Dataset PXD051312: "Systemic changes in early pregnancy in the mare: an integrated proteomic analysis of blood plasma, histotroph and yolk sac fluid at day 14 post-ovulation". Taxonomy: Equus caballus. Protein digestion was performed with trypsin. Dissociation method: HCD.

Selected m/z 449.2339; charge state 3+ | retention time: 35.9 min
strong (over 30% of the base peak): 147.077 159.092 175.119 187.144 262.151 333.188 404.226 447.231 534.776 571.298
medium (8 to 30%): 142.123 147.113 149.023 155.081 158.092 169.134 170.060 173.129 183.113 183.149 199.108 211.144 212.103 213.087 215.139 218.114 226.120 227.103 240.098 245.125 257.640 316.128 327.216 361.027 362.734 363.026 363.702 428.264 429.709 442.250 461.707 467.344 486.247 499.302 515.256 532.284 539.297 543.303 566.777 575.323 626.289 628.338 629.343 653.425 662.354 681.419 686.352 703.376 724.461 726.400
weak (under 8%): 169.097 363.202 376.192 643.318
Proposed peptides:
1. KLWEEQQAASR (prob. 99%)
Modifications: none
Theoretical neutral mass: 1344.6786 Da
Error: +0.9 ppm
Intensity explained: 35%
Cleavages seen: 7 of 10
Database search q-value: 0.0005
From protein: Glucosidase 2 subunit beta (PRKCSH, F6WTL6)
Protein's organism: Equus caballus
Neutral mass: 1344.680 Da
What each peak is:
y1 +R: 175.119
y2 +S: 262.151
y3 +A: 333.188
y4 +A: 404.226
y5 +Q: 532.284
b3 +KLW: 428.264
b5 +EE: 686.352
y1-NH3: 158.092
y2-NH3: 245.125
y5-NH3: 515.256
y5-H2O(2+): 257.640
y6-NH3: 643.318
b4-H2O: 539.297
W immonium: 159.092
Probable second peptide in the scan: RVWELSKANSR/3 at m/z 449.25, with y3 376.192, y4 447.231, b4 571.298, y5 575.323